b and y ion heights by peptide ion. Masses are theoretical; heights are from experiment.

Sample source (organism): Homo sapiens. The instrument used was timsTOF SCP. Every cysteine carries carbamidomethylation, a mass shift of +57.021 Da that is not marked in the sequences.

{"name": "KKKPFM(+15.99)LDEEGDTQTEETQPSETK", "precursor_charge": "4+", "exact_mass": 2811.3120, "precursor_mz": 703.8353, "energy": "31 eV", "ms2": [
  {"mz": 281.148, "intensity": 0.90, "assignment": "y5++"},
  {"mz": 460.222, "intensity": 0.55, "assignment": "y8++"},
  {"mz": 464.235, "intensity": 0.58, "assignment": "y4+"},
  {"mz": 561.288, "intensity": 0.51, "assignment": "y5+"},
  {"mz": 567.305, "intensity": 1.00, "assignment": "b9++"},
  {"mz": 689.346, "intensity": 0.45, "assignment": "y6+"},
  {"mz": 717.850, "intensity": 0.57, "assignment": "b12++"},
  {"mz": 768.374, "intensity": 0.67, "assignment": "b13++"},
  {"mz": 790.394, "intensity": 0.39, "assignment": "y7+"},
  {"mz": 832.403, "intensity": 0.39, "assignment": "b14++"},
  {"mz": 919.437, "intensity": 0.36, "assignment": "y8+"},
  {"mz": 1149.527, "intensity": 0.47, "assignment": "y10+"}
]}

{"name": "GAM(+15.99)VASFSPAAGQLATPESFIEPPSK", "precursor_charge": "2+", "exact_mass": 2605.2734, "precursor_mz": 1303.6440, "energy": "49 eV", "ms2": [
  {"mz": 428.250, "intensity": 0.83, "assignment": "y4+"},
  {"mz": 446.207, "intensity": 0.71, "assignment": "b5+"},
  {"mz": 533.239, "intensity": 0.72, "assignment": "b6+"},
  {"mz": 557.293, "intensity": 0.95, "assignment": "y5+"},
  {"mz": 680.307, "intensity": 0.61, "assignment": "b7+"},
  {"mz": 767.339, "intensity": 0.48, "assignment": "b8+"},
  {"mz": 1130.573, "intensity": 0.44, "assignment": "y10+"},
  {"mz": 1304.630, "intensity": 1.00, "assignment": "b14+"}
]}

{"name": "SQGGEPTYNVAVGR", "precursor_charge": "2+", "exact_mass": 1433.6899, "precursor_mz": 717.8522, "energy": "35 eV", "ms2": [
  {"mz": 216.098, "intensity": 0.39, "assignment": "b2+"},
  {"mz": 232.140, "intensity": 0.49, "assignment": "y2+"},
  {"mz": 273.119, "intensity": 0.25, "assignment": "b3+"},
  {"mz": 330.141, "intensity": 0.32, "assignment": "b4+"},
  {"mz": 331.209, "intensity": 0.36, "assignment": "y3+"},
  {"mz": 402.246, "intensity": 0.36, "assignment": "y4+"},
  {"mz": 459.183, "intensity": 0.77, "assignment": "b5+"},
  {"mz": 501.314, "intensity": 0.42, "assignment": "y5+"},
  {"mz": 556.236, "intensity": 0.18, "assignment": "b6+"},
  {"mz": 615.357, "intensity": 0.79, "assignment": "y6+"},
  {"mz": 657.284, "intensity": 0.17, "assignment": "b7+"},
  {"mz": 778.421, "intensity": 0.17, "assignment": "y7+"},
  {"mz": 820.347, "intensity": 0.30, "assignment": "b8+"},
  {"mz": 879.468, "intensity": 0.21, "assignment": "y8+"},
  {"mz": 934.390, "intensity": 0.26, "assignment": "b9+"},
  {"mz": 976.521, "intensity": 1.00, "assignment": "y9+"},
  {"mz": 1033.458, "intensity": 0.23, "assignment": "b10+"},
  {"mz": 1104.496, "intensity": 0.17, "assignment": "b11+"},
  {"mz": 1105.564, "intensity": 0.29, "assignment": "y10+"},
  {"mz": 1162.585, "intensity": 0.19, "assignment": "y11+"},
  {"mz": 1203.564, "intensity": 0.33, "assignment": "b12+"},
  {"mz": 1219.607, "intensity": 0.03, "assignment": "y12+"}
]}